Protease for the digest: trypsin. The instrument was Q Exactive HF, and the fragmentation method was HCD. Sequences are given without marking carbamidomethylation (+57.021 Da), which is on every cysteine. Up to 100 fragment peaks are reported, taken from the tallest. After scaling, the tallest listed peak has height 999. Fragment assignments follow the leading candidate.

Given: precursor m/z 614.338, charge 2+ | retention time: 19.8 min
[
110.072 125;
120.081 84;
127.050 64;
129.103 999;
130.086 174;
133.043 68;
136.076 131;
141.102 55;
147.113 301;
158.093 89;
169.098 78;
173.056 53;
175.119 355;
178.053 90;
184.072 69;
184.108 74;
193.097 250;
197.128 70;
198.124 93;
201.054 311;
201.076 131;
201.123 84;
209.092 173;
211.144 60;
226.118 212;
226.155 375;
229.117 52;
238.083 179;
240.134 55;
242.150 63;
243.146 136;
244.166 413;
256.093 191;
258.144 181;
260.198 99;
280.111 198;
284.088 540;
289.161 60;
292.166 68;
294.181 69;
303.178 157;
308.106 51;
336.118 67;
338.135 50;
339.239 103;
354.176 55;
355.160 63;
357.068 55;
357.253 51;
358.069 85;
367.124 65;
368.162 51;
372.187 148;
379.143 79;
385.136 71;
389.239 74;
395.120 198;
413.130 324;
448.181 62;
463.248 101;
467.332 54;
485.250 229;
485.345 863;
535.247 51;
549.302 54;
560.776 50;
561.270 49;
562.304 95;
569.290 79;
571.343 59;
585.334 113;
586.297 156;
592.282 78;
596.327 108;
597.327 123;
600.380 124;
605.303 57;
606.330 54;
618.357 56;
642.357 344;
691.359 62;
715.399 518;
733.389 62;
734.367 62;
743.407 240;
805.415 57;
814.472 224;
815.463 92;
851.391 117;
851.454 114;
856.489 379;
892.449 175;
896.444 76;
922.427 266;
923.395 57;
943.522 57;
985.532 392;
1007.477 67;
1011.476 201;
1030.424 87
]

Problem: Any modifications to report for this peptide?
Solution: Modifications to report: none.

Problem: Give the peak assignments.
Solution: 175.119 [y1], 303.178 [y2], 642.357 [y5], 743.407 [y6], 856.489 [y7], 985.532 [y8], 243.146 [b2], 372.187 [b3], 158.093 [y1-NH3], 226.118 [b2-NH3], 354.176 [b3-H2O], 355.160 [b3-NH3], 569.290 [b5-NH3]

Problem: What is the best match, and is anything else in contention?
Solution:
  NKELTPIEQR (99%)
Probable co-eluting peptide: CFACVECKR/2 at m/z 615.27, with 308.106 [b2], 379.143 [b3], 463.248 [y3], 691.359 [y5], 851.391 [y6], 922.427 [y7]